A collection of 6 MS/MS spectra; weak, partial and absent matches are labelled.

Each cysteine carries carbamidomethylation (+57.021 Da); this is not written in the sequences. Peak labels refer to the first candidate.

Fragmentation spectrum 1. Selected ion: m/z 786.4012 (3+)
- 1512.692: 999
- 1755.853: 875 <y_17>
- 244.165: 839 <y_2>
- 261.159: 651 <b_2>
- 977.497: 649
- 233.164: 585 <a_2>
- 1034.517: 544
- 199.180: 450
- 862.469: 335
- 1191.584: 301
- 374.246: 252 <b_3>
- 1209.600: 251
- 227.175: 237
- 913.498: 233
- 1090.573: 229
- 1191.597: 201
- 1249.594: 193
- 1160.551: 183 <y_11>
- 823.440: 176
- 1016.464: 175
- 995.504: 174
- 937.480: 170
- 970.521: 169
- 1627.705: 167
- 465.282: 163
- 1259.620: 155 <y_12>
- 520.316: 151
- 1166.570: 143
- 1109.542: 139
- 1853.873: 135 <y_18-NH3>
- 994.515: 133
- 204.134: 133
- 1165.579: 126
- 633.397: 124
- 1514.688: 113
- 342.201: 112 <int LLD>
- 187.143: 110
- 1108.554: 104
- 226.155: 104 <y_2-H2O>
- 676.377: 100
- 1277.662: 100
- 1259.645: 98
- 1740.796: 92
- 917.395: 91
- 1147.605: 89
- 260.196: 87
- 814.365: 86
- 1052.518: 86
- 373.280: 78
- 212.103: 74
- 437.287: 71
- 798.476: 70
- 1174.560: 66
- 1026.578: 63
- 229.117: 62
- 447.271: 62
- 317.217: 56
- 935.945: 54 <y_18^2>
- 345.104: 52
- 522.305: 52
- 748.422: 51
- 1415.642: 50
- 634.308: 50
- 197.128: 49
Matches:
  FILLDPN(+0.98)GNIVSSDATRPSDPK	fair
  FILLDPNGN(+0.98)IVSSDATRPSDPK	speculative
Taxon: Flavobacterium johnsoniae

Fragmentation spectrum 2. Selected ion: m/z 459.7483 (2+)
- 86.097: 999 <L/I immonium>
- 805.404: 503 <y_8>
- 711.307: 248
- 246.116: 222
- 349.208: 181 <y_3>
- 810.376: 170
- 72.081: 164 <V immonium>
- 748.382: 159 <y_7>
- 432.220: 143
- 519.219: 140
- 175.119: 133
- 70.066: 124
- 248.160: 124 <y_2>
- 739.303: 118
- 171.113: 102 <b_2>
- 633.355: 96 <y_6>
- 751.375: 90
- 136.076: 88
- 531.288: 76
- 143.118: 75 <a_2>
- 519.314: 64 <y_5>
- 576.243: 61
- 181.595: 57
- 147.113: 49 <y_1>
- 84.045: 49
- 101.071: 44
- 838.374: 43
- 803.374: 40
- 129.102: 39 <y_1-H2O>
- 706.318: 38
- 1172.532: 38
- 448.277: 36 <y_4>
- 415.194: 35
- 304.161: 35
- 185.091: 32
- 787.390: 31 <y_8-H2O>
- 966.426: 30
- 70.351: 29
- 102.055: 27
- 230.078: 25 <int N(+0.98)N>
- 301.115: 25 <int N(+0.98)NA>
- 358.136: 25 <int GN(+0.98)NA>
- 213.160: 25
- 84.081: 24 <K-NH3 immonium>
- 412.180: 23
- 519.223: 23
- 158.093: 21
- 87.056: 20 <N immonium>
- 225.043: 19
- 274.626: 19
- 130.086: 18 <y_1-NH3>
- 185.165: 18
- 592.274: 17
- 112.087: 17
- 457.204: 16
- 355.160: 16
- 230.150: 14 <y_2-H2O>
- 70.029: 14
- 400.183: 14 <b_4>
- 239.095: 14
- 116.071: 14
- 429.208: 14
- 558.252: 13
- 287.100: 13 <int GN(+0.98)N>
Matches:
  LGN(+0.98)NAVTTK	firm
Calculated mass: 917.4818 Da | Bond coverage: 8 of 8 | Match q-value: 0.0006 | Taxon: Flavobacterium johnsoniae

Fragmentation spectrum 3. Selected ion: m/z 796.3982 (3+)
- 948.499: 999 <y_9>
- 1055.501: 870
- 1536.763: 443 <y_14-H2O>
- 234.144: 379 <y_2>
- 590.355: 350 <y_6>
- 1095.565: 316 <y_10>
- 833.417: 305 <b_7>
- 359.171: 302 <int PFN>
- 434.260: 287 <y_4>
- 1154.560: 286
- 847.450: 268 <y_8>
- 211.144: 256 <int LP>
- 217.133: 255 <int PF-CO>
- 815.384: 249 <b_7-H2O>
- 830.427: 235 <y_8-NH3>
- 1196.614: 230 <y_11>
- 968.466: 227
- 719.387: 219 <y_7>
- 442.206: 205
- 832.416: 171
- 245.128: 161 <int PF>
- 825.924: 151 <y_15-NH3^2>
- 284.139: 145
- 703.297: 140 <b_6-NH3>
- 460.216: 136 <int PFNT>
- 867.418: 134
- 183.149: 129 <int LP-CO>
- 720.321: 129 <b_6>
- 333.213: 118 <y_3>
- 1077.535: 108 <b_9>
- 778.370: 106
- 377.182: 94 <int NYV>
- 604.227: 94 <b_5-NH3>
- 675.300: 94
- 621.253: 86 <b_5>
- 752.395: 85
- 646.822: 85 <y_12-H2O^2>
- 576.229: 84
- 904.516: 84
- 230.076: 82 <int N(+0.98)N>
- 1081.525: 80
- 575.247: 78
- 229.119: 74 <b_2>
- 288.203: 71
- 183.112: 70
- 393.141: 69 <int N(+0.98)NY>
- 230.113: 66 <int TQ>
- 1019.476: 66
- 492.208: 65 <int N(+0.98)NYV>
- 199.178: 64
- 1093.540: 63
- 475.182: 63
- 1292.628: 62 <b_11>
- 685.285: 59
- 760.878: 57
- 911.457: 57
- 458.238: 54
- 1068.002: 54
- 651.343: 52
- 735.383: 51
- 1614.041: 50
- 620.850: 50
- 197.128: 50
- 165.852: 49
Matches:
  LDN(+0.98)NYVLPFNTFTQEGVTVSK	fair
  LDNN(+0.98)YVLPFNTFTQEGVTVSK	speculative
Taxon: Flavobacterium johnsoniae

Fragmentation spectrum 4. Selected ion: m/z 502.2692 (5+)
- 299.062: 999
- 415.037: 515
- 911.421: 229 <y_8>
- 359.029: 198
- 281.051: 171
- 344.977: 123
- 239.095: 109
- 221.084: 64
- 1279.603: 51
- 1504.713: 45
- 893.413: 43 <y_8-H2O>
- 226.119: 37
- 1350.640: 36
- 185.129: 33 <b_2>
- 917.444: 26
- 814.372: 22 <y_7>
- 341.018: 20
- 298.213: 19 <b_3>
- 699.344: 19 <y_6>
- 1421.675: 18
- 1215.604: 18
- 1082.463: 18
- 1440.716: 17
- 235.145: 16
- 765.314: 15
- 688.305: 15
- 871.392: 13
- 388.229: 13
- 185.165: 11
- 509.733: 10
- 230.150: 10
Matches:
  IALVTKPGVTM(+15.99)ADLGIPDDGDHKK	tentative

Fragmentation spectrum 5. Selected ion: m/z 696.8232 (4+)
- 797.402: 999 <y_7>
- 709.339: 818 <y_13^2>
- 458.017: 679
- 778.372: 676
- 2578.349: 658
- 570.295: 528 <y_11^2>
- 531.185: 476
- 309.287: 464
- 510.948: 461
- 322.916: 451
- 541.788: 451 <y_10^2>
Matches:
  IEGAGM(+15.99)AFETETIDYGTIAHNADGKR isolated at M+1	tentative

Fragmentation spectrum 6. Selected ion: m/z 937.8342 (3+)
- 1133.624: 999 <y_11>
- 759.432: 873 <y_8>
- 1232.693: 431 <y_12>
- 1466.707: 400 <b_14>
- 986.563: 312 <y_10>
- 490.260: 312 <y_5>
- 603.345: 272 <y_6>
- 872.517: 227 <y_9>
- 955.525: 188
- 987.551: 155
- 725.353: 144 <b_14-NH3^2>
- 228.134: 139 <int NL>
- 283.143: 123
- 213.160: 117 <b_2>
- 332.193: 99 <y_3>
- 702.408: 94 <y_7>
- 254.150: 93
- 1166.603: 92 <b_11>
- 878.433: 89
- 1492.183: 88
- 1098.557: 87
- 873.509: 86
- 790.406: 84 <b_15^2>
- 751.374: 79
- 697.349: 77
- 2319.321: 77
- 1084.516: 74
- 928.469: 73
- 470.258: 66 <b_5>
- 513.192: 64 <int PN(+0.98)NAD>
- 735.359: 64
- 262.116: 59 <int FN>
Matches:
  LVGEALQKDPN(+0.98)NADLVFNLGVLSANAK	fair
  LVGEALQ(+0.98)KDPNNADLVFNLGVLSANAK	speculative
  LVGEALQKDPNN(+0.98)ADLVFNLGVLSANAK	speculative
Taxon: Flavobacterium johnsoniae

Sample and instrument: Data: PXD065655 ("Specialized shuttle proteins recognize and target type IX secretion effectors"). Sample origin: Flavobacterium johnsoniae. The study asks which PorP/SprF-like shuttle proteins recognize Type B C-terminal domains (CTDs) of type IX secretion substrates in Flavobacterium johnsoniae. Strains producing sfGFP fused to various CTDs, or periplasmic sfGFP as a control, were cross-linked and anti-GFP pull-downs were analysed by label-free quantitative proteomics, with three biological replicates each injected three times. Cells cross-linked with DSSO, lysed in DDM, anti-GFP agarose pull-down, short SDS-PAGE stacking, in-gel trypsin digest; nanoLC C18 50 cm, Q Exactive Plus, data-dependent top-10 HCD, label-free quantification. The peptides result from digestion with trypsin. What were the spectra measured on? Q Exactive Plus. These are deconvoluted peaks, so an ion of higher charge, the precursor included, can appear at its 1+ m/z.